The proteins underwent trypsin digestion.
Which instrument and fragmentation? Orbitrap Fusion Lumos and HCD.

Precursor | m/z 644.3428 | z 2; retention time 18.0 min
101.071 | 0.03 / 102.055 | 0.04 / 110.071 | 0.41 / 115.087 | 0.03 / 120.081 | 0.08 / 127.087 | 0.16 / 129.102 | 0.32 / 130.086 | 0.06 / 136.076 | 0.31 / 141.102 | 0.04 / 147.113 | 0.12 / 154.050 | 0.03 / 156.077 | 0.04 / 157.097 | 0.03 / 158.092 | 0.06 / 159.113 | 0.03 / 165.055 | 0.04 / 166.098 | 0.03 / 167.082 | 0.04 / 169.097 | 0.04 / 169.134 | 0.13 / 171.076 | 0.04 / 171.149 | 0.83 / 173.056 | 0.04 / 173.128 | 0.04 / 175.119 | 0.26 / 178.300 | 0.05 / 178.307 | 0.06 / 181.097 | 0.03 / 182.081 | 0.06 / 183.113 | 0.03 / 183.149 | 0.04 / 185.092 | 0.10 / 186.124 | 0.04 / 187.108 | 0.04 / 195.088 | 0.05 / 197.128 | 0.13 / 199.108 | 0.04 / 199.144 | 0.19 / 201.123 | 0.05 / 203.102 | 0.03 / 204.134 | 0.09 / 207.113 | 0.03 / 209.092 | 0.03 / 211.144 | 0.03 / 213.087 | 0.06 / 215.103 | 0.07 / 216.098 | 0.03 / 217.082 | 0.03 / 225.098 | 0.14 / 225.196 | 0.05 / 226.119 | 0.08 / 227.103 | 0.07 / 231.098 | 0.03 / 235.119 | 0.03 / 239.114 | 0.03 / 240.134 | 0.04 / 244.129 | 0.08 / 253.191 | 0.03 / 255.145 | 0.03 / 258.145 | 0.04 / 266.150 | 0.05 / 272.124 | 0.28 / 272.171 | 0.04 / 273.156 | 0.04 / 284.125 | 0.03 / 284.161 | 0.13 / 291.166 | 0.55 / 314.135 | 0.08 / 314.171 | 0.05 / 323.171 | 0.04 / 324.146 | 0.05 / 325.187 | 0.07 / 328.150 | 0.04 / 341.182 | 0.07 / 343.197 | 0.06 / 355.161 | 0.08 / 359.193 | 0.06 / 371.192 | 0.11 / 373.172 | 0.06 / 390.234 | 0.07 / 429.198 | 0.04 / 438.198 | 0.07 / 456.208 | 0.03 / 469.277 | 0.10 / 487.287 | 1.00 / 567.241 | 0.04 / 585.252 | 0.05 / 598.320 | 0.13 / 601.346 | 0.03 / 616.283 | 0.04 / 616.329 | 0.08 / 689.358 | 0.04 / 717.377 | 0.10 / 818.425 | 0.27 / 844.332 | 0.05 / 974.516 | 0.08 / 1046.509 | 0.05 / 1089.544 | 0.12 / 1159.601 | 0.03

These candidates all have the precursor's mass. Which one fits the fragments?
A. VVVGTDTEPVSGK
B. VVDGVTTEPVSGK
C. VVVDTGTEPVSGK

B = VVDGVTTEPVSGK. Matched b and y ions by option: 10 for A, 14 for B and 10 for C.

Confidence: 99%
Fragment ions: 102.055: imm E, 129.102: y1-18, 130.086: y1-17, 147.113: y1, 157.097: int. GV, 169.134: int. PV-28, 171.149: a2, 173.056: int. DG, 173.128: int. VT-28, 183.113: int. VT-18, 185.092: int. TT-18, 186.124: y2-18, 187.108: y2-17, 197.128: int. PV, 199.108: int. EP-28, 199.144: b2, 201.123: int. VT, 203.102: int. TT, 204.134: y2, 209.092: int. EP-18, 213.087: int. TE-18, 215.103: int. VD, 226.119: int. VSG-18, 227.103: int. EP, 231.098: int. TE, 240.134: int. GVT-18, 244.129: int. VSG, 258.145: int. GVT, 266.150: int. PVS-18, 272.124: int. VDG, 273.156: y3-18, 284.161: int. PVS, 291.166: y3, 314.171: b3, 328.150: int. TEP, 341.182: int. PVSG, 343.197: a4, 359.193: y7^2+, 371.192: b4, 373.172: int. DGVT, 390.234: y4, 429.198: int. TTEP, 469.277: y5-18, 487.287: y5, 598.320: y6-18, 616.329: y6, 717.377: y7, 818.425: y8, 974.516: y10, 1089.544: y11